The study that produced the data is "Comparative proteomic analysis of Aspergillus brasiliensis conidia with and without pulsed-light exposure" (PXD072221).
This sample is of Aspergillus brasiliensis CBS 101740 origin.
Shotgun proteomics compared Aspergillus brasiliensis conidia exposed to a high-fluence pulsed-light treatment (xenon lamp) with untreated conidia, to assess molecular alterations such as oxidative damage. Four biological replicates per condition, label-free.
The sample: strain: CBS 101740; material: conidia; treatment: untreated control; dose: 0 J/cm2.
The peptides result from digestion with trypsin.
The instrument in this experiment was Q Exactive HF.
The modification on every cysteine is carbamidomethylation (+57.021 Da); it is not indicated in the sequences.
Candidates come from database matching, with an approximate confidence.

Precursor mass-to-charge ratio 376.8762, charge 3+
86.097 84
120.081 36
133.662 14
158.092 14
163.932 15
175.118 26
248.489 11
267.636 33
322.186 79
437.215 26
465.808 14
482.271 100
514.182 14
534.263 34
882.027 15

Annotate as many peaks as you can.
y1 175.118
y2 322.186
y3 437.215
y4 534.263
y4²⁺ 267.636
b4 482.271
y1-NH3 158.092
immonium L/I 86.097
immonium F 120.081

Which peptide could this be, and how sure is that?
RPLDLPDFR (0.99)